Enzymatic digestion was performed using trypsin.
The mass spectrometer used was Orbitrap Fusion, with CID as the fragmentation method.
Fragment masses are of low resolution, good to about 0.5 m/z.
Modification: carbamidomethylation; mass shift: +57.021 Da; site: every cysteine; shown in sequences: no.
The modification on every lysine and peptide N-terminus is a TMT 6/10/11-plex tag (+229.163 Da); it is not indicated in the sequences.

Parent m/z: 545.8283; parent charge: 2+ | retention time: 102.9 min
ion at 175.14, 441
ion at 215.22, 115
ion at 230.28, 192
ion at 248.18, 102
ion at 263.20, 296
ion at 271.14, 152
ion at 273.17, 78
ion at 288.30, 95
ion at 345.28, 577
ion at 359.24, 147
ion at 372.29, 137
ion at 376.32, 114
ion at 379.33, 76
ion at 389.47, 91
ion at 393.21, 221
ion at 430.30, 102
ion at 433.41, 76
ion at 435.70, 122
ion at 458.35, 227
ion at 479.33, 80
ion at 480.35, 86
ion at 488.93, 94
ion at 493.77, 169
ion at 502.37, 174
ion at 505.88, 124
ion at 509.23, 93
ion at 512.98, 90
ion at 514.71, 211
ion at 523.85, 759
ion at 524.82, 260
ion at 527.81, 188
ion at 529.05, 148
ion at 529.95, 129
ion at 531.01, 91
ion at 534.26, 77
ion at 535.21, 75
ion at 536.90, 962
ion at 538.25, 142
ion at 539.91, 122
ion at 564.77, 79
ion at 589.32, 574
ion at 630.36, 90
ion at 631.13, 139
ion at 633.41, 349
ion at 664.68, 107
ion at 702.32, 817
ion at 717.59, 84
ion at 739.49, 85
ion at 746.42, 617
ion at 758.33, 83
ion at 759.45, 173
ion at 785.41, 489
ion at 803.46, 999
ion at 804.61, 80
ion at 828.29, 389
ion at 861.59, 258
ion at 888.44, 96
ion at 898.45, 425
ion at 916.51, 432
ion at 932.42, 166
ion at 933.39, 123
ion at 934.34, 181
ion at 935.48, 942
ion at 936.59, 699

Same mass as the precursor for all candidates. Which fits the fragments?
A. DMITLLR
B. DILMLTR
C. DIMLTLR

Choose C, DIMLTLR. b and y ions with a match: 8 for A, 8 for B and 12 for C.

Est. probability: 99%
Annotated peaks:
m/z 803.46: b_5
m/z 536.90: parent-H2O++
m/z 702.32: b_4
m/z 746.42: y_6
m/z 345.28: b_1
m/z 589.32: b_3
m/z 785.41: b_5-H2O
m/z 175.14: y_1
m/z 916.51: b_6
m/z 633.41: y_5
m/z 458.35: b_2
m/z 502.37: y_4
m/z 430.30: a_2
m/z 288.30: y_2
m/z 804.61: b_5 isotope